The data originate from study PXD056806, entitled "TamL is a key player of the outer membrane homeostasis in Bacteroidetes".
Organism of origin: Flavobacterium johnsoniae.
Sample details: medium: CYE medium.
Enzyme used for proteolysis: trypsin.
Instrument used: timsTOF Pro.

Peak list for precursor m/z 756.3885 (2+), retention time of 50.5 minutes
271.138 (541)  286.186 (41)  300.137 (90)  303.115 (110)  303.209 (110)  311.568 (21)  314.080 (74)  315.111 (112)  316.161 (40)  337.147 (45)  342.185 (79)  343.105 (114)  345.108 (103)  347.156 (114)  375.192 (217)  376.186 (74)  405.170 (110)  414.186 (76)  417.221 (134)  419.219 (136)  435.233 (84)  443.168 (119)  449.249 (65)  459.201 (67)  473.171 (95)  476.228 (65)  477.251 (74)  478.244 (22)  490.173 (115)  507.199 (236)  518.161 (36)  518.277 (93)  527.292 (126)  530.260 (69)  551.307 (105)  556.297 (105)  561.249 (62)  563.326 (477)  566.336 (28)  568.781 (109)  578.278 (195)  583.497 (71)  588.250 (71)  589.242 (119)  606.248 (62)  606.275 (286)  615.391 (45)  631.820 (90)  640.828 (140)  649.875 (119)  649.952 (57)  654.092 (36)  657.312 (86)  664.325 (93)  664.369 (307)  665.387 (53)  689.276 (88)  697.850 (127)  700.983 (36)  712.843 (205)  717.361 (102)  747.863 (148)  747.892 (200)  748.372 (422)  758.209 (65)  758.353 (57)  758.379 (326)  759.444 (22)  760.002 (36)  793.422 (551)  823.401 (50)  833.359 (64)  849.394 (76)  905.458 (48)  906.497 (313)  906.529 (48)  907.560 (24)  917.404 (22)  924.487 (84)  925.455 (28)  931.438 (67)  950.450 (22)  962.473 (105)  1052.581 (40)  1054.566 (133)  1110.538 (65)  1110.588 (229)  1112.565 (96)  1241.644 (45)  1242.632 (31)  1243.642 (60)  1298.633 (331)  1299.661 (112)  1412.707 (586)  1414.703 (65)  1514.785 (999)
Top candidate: VNGMGFIETPYRK, high, 99%
Molecular formula: C68H106N18O19S
Theoretical neutral mass: 1510.7602 Da
Matched intensity: 40%
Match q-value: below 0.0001
Protein's organism: Flavobacterium johnsoniae
Measured neutral mass: 1510.762 Da
Residues whose order the peaks leave open: P10-Y11, R12-K13
Peak annotations:
m/z 303.209: y2
m/z 563.326: y4
m/z 664.369: y5
m/z 793.422: y6
m/z 906.497: y7
m/z 527.292: y8++
m/z 1110.588: y9
m/z 1241.644: y10
m/z 1298.633: y11
m/z 1412.707: y12
m/z 271.138: b3
m/z 459.201: b5
m/z 606.275: b6
m/z 286.186: y2-NH3
m/z 449.249: y3-NH3
m/z 518.277: y8-H2O++
m/z 640.828: y11-H2O++
m/z 697.850: y12-H2O++
m/z 588.250: b6-H2O
m/z 589.242: b6-NH3
m/z 931.438: b9-H2O
m/z 747.863: prec-NH3++
m/z 417.221: int(PYR)